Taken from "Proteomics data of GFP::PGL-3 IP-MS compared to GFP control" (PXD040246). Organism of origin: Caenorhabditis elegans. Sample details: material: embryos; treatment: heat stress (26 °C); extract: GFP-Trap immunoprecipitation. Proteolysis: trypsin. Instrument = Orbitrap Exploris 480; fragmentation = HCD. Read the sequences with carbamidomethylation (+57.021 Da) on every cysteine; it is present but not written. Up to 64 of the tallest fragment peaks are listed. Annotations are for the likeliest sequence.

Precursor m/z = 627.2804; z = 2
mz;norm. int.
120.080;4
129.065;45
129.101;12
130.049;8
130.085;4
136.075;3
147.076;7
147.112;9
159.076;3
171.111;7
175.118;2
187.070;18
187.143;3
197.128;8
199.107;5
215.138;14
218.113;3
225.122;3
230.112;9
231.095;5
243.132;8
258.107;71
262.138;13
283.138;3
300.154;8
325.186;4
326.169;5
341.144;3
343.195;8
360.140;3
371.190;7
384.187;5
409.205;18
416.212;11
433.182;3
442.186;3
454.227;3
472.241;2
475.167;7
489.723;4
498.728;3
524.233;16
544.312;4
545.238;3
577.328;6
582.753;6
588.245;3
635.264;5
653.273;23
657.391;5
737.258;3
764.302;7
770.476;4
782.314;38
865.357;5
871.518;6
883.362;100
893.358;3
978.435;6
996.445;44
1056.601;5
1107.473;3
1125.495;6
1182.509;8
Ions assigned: 147.112 y1 +K; 262.138 y2 +D; 409.205 y3 +F; 524.233 y4 +D; 653.273 y5 +E; 782.314 y6 +E; 883.362 y7 +T; 442.186 y7^2; 996.445 y8 +L; 498.728 y8^2; 1125.495 y9 +E; 1182.509 y10 +G; 129.065 b2 +AG; 258.107 b3 +E; 371.190 b4 +L; 472.241 b5 +T; 129.101 y1-H2O; 130.085 y1-NH3; 635.264 y5-H2O; 764.302 y6-H2O; 865.357 y7-H2O; 433.182 y7-H2O^2; 978.435 y8-H2O; 489.723 y8-H2O^2; 1107.473 y9-H2O; 582.753 y10-H2O^2; 454.227 b5-H2O; 230.112 a3; 343.195 a4; 159.076 internal GE-CO; 187.070 internal GE; 187.143 internal LT-CO; 197.128 internal LT-H2O; 215.138 internal LT; 225.122 internal EL-H2O; 231.095 internal TE; 243.132 internal EL; 300.154 internal GEL; 360.140 internal TEE; 475.167 internal TEED; 120.080 F immonium
Possible sequences:
  AGELTEEDFDK (prob. 0.99)
Monoisotopic mass: 1252.5459 Da
Mass error: +0.3 ppm
Cleavages seen: 10 of 10
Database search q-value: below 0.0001
Species: Caenorhabditis elegans
Observed mass: 1252.546 Da